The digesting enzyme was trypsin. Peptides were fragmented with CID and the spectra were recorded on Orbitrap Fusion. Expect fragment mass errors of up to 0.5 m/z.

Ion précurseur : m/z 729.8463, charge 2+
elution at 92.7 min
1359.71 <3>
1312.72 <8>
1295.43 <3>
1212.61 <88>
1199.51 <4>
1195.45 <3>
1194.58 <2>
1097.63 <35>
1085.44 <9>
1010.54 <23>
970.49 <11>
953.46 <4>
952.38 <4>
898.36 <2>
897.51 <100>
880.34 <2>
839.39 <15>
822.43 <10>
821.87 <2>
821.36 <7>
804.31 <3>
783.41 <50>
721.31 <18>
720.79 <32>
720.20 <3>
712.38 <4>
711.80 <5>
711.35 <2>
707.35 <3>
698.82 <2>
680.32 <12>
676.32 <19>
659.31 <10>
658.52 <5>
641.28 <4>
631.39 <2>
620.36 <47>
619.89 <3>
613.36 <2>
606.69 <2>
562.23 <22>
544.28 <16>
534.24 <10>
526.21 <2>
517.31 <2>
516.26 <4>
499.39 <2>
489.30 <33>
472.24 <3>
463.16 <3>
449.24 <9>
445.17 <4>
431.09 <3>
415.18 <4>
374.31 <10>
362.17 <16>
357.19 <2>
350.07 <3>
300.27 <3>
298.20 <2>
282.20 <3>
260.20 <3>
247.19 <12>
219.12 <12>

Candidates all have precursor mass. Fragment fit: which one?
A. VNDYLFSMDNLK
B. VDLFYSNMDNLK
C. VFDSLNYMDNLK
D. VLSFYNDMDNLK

Choice C, VFDSLNYMDNLK. Compare the matched b and y ions: 12 for A, 12 for B, 22 for C and 12 for D.

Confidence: high, 99%
Ions assigned: 219.12 [a2], 247.19 [b2], 260.20 [y2], 357.19 [y3-NH3], 362.17 [b3], 374.31 [y3], 431.09 [b4-H2O], 449.24 [b4], 472.24 [y4-NH3], 489.30 [y4], 534.24 [a5], 544.28 [b5-H2O], 562.23 [b5], 620.36 [y5], 659.31 [b6-NH3], 676.32 [b6], 680.32 [y11(2+)], 720.79 [prec-H2O(2+)], 783.41 [y6], 821.36 [b7-H2O], 822.43 [b7-NH3], 839.39 [b7], 880.34 [y7-NH3], 897.51 [y7], 898.36 [y7+i], 952.38 [b8-H2O], 970.49 [b8], 1010.54 [y8], 1085.44 [b9], 1097.63 [y9], 1194.58 [y10-H2O], 1199.51 [b10], 1212.61 [y10], 1312.72 [b11], 1359.71 [y11]